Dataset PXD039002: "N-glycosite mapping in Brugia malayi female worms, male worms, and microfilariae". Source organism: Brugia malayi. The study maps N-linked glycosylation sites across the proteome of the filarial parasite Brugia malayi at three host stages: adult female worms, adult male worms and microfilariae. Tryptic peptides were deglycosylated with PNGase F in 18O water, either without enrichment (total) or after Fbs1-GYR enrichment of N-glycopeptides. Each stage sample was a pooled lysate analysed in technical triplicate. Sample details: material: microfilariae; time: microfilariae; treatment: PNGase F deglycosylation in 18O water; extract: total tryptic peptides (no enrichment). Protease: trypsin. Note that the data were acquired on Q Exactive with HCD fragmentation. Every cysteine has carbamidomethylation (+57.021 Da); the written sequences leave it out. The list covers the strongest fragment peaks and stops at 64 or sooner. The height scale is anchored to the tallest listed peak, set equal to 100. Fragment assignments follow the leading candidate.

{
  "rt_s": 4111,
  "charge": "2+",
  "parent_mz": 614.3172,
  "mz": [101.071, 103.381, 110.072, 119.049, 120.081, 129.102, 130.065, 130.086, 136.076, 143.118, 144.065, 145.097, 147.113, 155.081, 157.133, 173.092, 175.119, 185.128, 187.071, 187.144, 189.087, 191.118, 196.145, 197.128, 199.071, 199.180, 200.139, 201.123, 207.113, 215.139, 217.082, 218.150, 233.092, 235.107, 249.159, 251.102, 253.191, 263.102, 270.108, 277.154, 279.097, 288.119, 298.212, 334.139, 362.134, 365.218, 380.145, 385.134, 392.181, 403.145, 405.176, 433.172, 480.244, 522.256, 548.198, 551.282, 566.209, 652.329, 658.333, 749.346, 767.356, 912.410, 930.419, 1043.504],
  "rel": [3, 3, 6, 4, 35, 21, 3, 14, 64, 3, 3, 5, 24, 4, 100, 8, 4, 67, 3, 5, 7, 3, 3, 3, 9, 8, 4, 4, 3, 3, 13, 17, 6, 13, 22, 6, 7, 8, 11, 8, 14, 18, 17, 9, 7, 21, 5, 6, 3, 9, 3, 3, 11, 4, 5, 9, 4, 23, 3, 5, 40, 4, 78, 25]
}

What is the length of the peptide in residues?
It contains 11 residues.

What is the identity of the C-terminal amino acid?
Lysine [K].

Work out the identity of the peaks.
y1	147.113
y2	218.150
y3	365.218
y4	480.244
y5	551.282
y6	652.329
y7	767.356
y8	930.419
y9	1043.504
y9^2+	522.256
b2	185.128
b3	298.212
y1-18	129.102
y1-17	130.086
y2-18	200.139
y2-17	201.123
y7-18	749.346
y8-18	912.410
a2	157.133
TA-28 internal	145.097
TA-18 internal	155.081
TA internal	173.092
AD internal	187.071
DT-28 internal	189.087
DT-18 internal	199.071
DT internal	217.082
DF-28 internal	235.107
IY-28 internal	249.159
YD-28 internal	251.102
DF internal	263.102
DTA-18 internal	270.108
IY internal	277.154
YD internal	279.097
DTA internal	288.119
ADF internal	334.139
YDT-18 internal	362.134
YDT internal	380.145
IYD internal	392.181
DTAD internal	403.145
ADFA internal	405.176
immonium F	120.081
immonium Y	136.076

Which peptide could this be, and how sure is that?
ALIYDTADFAK
Reliability: very strong, 99%
Lower-ranked matches: none close

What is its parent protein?
40S ribosomal protein S24 (Bma-rps-24, A0A0J9XZV6), residues 74 to 84.

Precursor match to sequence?
The expected m/z is 614.3164, making the error +1.3 ppm.